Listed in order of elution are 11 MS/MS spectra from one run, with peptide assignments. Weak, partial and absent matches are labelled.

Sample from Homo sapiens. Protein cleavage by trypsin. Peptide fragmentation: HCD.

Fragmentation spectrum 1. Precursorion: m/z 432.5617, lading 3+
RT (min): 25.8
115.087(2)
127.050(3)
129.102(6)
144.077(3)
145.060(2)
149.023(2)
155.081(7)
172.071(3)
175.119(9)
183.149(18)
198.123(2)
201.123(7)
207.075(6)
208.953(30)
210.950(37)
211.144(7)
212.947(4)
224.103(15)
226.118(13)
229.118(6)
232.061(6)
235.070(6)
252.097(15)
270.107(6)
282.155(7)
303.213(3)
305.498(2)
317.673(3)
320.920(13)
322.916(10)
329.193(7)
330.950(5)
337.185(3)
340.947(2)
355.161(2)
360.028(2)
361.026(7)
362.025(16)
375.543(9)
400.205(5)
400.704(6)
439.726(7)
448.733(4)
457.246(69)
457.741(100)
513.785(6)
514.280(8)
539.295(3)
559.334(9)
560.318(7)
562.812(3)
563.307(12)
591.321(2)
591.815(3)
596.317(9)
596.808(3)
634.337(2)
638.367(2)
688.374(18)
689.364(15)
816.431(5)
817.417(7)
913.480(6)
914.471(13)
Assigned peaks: 175.119: y1 | 303.213: y2 | 559.334: y5 | 688.374: y6 | 817.417: y7 | 914.471: y8 | 457.741: y8++ | 514.280: y9++ | 562.812: y10++ | 375.543: y10+++ | 591.321: y11++ | 172.071: b2 | 400.205: y7-H2O++ | 400.704: y7-NH3++ | 448.733: y8-H2O++ | 252.097: b3-NH3 | 144.077: a2
Likeliest peptide: NGPLPQ(deam)EGAQKR
ID confidence: fair
Alternative assignments: NGPLPQEGAQ(deam)KR (speculative)
Protein: Protein Daple (CCDC88C, Q9P219); Position in protein: 1638-1649

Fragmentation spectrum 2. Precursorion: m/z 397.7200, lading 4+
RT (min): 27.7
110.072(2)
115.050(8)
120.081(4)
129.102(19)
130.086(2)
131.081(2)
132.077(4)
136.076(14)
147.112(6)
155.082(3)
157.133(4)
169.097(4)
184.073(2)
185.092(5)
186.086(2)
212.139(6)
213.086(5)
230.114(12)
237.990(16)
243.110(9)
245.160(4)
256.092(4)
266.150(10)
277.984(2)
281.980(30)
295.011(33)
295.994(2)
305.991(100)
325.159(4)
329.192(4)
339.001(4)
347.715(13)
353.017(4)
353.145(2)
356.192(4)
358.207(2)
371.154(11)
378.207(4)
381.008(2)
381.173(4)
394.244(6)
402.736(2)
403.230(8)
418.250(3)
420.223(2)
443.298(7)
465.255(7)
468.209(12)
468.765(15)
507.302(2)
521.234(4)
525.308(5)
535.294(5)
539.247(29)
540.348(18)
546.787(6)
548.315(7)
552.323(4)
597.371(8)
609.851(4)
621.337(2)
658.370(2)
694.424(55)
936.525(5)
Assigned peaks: 147.112: y1 | 443.298: y4 | 540.348: y5 | 597.371: y6 | 694.424: y7 | 347.715: y7++ | 936.525: y10 | 468.765: y10++ | 525.308: y11++ | 371.154: b4 | 468.209: b5 | 539.247: b6 | 129.102: y1-H2O | 130.086: y1-NH3 | 403.230: y8-NH3++ | 256.092: b3-H2O | 353.145: b4-H2O | 521.234: b6-H2O | 131.081: a2 | 243.110: int GGQ | 266.150: int PPA | 356.192: int IGGQ | 381.173: int DPPA | 394.244: int PPAK | 420.223: int PGPPA | 548.315: int PGPPAK
Likeliest peptide: ASDPPAIGGQPGPPAKK
ID confidence: good
Protein: Protein Daple (CCDC88C, Q9P219); Position in protein: 1703-1719; Residues the ladder does not order: A1-P4, G8-Q10, P14-K16

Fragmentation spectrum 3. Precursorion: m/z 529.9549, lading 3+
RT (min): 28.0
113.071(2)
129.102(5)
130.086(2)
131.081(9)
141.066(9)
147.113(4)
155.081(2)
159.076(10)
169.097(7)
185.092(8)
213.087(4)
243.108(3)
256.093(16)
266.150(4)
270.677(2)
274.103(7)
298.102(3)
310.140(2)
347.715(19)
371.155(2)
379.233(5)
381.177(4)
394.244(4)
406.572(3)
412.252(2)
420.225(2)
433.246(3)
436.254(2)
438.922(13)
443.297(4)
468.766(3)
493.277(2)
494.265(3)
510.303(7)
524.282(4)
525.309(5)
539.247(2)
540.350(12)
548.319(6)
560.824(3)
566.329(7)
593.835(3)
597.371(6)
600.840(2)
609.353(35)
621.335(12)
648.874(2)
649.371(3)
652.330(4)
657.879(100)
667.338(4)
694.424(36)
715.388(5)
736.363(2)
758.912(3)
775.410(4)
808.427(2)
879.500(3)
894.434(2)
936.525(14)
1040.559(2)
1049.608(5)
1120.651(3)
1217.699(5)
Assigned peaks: 147.113: y1 | 443.297: y4 | 540.350: y5 | 270.677: y5++ | 597.371: y6 | 694.424: y7 | 347.715: y7++ | 879.500: y9 | 936.525: y10 | 468.766: y10++ | 1049.608: y11 | 525.309: y11++ | 1120.651: y12 | 560.824: y12++ | 1217.699: y13 | 609.353: y13++ | 657.879: y14++ | 438.922: y14+++ | 715.388: y15++ | 758.912: y16++ | 159.076: b2 | 274.103: b3 | 371.155: b4 | 539.247: b6 | 652.330: b7 | 894.434: b10 | 129.102: y1-H2O | 130.086: y1-NH3 | 600.840: y13-NH3++ | 649.371: y14-NH3++ | 141.066: b2-H2O | 256.093: b3-H2O | 131.081: a2 | 524.282: parent-NH3+++ | 155.081: int PG | 169.097: int PA | 185.092: int DP-CO | 213.087: int DP | 243.108: int GGQ | 266.150: int PPA | 310.140: int DPP | 379.233: int PPAI | 381.177: int DPPA | 394.244: int PPAK | 420.225: int PGPPA | 436.254: int PPAIG | 493.277: int PPAIGG | 548.319: int PGPPAK
Likeliest peptide: ASDPPAIGGQPGPPAKK
ID confidence: firm
Protein: Protein Daple (CCDC88C, Q9P219); Position in protein: 1703-1719; Residues the ladder does not order: G9-Q10, P14-K16

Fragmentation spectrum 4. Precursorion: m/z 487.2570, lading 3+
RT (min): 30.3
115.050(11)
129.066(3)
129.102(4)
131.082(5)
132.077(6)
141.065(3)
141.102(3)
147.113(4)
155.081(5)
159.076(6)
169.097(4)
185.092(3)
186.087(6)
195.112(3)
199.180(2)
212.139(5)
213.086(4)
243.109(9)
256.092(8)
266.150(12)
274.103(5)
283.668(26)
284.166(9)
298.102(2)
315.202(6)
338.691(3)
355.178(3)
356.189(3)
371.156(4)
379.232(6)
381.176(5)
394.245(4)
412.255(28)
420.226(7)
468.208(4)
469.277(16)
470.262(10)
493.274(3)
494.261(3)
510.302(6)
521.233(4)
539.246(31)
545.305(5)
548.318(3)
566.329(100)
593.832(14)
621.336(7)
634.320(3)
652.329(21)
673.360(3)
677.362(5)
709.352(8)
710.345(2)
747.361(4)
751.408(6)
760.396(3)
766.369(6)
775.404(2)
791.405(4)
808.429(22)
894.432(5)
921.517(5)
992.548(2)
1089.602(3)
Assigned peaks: 147.113: y1 | 315.202: y3 | 412.255: y4 | 469.277: y5 | 566.329: y6 | 283.668: y6++ | 751.408: y8 | 808.429: y9 | 921.517: y10 | 992.548: y11 | 1089.602: y12 | 545.305: y12++ | 593.832: y13++ | 159.076: b2 | 274.103: b3 | 371.156: b4 | 468.208: b5 | 539.246: b6 | 652.329: b7 | 709.352: b8 | 766.369: b9 | 894.432: b10 | 129.102: y1-H2O | 394.245: y4-H2O | 677.362: y7-NH3 | 791.405: y9-NH3 | 141.065: b2-H2O | 256.092: b3-H2O | 521.233: b6-H2O | 634.320: b7-H2O | 131.082: a2 | 115.050: int GG | 141.102: int PA-CO | 155.081: int PG | 169.097: int PA | 185.092: int DP-CO | 186.087: int GQ | 195.112: int PP | 213.086: int DP | 243.109: int GGQ | 266.150: int PPA | 379.232: int PPAI | 381.176: int DPPA | 420.226: int PGPPA | 493.274: int PPAIGG
Likeliest peptide: ASDPPAIGGQPGPPAK
ID confidence: firm
Protein: Protein Daple (CCDC88C, Q9P219); Position in protein: 1703-1718; Residues the ladder does not order: A1-S2, P14-A15

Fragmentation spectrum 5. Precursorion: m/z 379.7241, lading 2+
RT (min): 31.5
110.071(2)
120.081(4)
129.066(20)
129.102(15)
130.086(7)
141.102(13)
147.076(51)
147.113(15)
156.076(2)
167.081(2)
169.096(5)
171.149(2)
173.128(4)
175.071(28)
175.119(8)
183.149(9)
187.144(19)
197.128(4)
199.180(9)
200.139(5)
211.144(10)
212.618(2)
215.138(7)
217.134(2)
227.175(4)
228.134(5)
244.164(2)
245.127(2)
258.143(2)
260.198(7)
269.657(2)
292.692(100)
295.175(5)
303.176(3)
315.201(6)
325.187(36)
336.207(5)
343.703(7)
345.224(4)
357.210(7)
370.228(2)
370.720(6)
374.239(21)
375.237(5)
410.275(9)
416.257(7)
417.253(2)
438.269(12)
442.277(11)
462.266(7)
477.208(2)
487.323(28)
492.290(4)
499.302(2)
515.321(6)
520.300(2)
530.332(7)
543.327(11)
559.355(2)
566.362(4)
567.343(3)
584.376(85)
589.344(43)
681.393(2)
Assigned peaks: 175.119: y1 | 345.224: y3 | 492.290: y4 | 589.344: y5 | 295.175: y5++ | 343.703: y6++ | 169.096: b2 | 141.102: a2 | 120.081: immonium F
Likeliest peptide: APPFVAR isolated at M+1
ID confidence: fair

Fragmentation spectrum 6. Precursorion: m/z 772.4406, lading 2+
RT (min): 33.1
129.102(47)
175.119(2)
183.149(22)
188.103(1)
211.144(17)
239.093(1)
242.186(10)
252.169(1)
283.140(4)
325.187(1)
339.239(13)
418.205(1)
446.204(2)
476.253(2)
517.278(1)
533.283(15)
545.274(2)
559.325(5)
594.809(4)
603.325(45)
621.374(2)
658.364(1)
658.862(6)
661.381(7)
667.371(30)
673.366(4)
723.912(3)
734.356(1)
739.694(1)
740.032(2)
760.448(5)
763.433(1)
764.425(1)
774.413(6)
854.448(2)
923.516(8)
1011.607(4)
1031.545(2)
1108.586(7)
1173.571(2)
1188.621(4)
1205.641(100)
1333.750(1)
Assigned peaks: 175.119: y1 | 533.283: y4 | 661.381: y5 | 760.448: y6 | 923.516: y7 | 1108.586: y9 | 1205.641: y10 | 603.325: y10++ | 1333.750: y11 | 667.371: y11++ | 723.912: y12++ | 211.144: b2 | 339.239: b3 | 621.374: b6 | 1011.607: b9 | 1188.621: y10-NH3 | 594.809: y10-NH3++ | 658.862: y11-NH3++ | 183.149: a2 | 763.433: parent-H2O++ | 242.186: int LK | 283.140: int PGQ | 446.204: int PGQY | 545.274: int PGQYV | 673.366: int PGQYVK
Likeliest peptide: PLKPGQYVKPNFR
ID confidence: firm
Protein: Protein Daple (CCDC88C, Q9P219); Position in protein: 1744-1756; Residues the ladder does not order: G5-Q6, P10-F12

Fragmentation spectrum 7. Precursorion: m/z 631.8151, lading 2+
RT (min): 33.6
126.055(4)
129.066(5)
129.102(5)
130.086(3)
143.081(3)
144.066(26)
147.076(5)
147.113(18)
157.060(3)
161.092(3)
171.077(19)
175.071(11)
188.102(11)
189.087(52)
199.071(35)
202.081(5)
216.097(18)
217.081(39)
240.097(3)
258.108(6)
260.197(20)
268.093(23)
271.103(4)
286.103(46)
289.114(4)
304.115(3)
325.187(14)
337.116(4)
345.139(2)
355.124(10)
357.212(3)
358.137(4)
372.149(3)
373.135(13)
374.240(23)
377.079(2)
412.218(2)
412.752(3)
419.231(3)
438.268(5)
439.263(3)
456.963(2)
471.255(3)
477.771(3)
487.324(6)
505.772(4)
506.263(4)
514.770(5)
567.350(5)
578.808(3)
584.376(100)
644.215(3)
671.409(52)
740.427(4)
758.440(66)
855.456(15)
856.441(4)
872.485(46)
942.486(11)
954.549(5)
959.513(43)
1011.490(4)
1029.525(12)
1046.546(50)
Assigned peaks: 147.113: y1 | 260.197: y2 | 374.240: y3 | 487.324: y4 | 584.376: y5 | 671.409: y6 | 758.440: y7 | 872.485: y8 | 959.513: y9 | 1046.546: y10 | 217.081: b2 | 304.115: b3 | 129.102: y1-H2O | 130.086: y1-NH3 | 357.212: y3-NH3 | 567.350: y5-NH3 | 740.427: y7-H2O | 855.456: y8-NH3 | 942.486: y9-NH3 | 471.255: y9-H2O++ | 1029.525: y10-NH3 | 514.770: y10-H2O++ | 199.071: b2-H2O | 286.103: b3-H2O | 373.135: b4-H2O | 189.087: a2 | 147.076: int SS-CO | 157.060: int SS-H2O | 175.071: int SS | 202.081: int SN | 271.103: int SSN-H2O | 289.114: int SSN | 325.187: int PLN | 412.218: int SPLN | 438.268: int PLNL
Likeliest peptide: N(deam)TSSNSSPLNLK
ID confidence: firm
Protein: Protein Daple (CCDC88C, Q9P219); Position in protein: 1578-1589; Residues the ladder does not order: N1-T2

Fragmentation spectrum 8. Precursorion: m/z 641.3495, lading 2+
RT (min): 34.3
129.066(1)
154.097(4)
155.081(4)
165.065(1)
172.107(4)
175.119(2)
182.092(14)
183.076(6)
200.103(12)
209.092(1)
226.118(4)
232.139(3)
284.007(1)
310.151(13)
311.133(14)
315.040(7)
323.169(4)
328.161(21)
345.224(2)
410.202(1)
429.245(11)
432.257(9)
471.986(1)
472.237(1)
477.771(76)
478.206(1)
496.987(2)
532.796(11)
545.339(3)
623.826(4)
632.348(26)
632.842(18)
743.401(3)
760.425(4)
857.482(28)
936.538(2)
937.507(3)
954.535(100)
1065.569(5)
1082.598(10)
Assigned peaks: 175.119: y1 | 232.139: y2 | 345.224: y3 | 432.257: y4 | 545.339: y5 | 760.425: y7 | 857.482: y8 | 429.245: y8++ | 954.535: y9 | 477.771: y9++ | 1082.598: y10 | 200.103: b2 | 328.161: b3 | 743.401: y7-NH3 | 937.507: y9-NH3 | 1065.569: y10-NH3 | 532.796: y10-H2O++ | 182.092: b2-H2O | 183.076: b2-NH3 | 310.151: b3-H2O | 311.133: b3-NH3 | 172.107: a2 | 632.348: parent-H2O++ | 226.118: int QP | 323.169: int QPP | 410.202: int PPQS
Likeliest peptide: QAQPPQSLSLGR
ID confidence: firm
Protein: Protein Daple (CCDC88C, Q9P219); Position in protein: 1770-1781; Residues the ladder does not order: Q1-A2, Q6-S7

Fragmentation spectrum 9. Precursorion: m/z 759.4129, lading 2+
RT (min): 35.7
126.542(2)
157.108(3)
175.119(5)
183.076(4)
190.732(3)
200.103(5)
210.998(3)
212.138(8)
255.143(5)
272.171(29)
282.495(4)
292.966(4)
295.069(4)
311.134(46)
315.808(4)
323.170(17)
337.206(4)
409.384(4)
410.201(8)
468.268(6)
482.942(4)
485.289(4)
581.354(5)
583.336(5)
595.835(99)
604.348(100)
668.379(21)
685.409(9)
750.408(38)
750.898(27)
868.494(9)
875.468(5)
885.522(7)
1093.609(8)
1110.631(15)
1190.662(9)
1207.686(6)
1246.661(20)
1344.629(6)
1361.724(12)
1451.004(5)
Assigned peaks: 175.119: y1 | 272.171: y2 | 485.289: y4 | 685.409: y6 | 885.522: y8 | 1110.631: y10 | 1207.686: y11 | 604.348: y11++ | 668.379: y12++ | 183.076: b2 | 311.134: b3 | 1246.661: b12 | 157.108: y1-H2O | 255.143: y2-NH3 | 468.268: y4-NH3 | 581.354: y5-NH3 | 868.494: y8-NH3 | 1093.609: y10-NH3 | 1190.662: y11-NH3 | 595.835: y11-NH3++ | 750.408: parent-H2O++ | 750.898: parent-NH3++ | 200.103: int AQ | 323.170: int QPP | 410.201: int PPQS
Likeliest peptide: (pyro)-QAQPPQSLSLGRPR
ID confidence: firm
Protein: Protein Daple (CCDC88C, Q9P219); Position in protein: 1770-1783; Residues the ladder does not order: Q1-A2, P5-Q6, S7-L8, S9-L10, G11-R12

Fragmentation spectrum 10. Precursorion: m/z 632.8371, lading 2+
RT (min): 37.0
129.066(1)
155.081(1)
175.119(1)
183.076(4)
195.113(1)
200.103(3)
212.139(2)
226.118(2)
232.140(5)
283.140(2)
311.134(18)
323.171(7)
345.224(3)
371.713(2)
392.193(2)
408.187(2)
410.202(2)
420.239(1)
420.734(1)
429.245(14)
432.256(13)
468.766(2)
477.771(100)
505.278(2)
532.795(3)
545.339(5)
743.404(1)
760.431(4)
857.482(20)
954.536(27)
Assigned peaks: 175.119: y1 | 232.140: y2 | 345.224: y3 | 432.256: y4 | 545.339: y5 | 760.431: y7 | 857.482: y8 | 429.245: y8++ | 954.536: y9 | 477.771: y9++ | 183.076: b2 | 311.134: b3 | 408.187: b4 | 743.404: y7-NH3 | 371.713: y7-H2O++ | 420.239: y8-H2O++ | 420.734: y8-NH3++ | 468.766: y9-H2O++ | 532.795: y10-H2O++ | 155.081: a2 | 283.140: a3 | 195.113: int PP | 200.103: int AQ | 226.118: int QP | 323.171: int QPP | 410.202: int PPQS
Likeliest peptide: (pyro)-QAQPPQSLSLGR
ID confidence: firm
Protein: Protein Daple (CCDC88C, Q9P219); Position in protein: 1770-1781; Residues the ladder does not order: Q1-A2, Q6-S7

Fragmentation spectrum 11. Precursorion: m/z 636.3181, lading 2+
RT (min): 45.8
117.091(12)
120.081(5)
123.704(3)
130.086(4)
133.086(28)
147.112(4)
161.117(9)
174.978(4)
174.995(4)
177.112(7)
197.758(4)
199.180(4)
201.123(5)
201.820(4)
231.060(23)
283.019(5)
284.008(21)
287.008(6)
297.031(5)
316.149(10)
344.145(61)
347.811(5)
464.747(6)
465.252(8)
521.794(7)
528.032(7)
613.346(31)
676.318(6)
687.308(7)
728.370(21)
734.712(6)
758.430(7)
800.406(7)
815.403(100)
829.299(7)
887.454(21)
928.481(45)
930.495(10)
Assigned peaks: 147.112: y1 | 613.346: y4 | 728.370: y5 | 815.403: y6 | 928.481: y7 | 464.747: y7++ | 231.060: b2 | 344.145: b3 | 130.086: y1-NH3 | 316.149: a3 | 201.123: int LS | 120.081: immonium F
Likeliest peptide: DDLLSDYFRK
ID confidence: firm
Protein: Protein Daple (CCDC88C, Q9P219); Position in protein: 1693-1702; Residues the ladder does not order: Y7-R9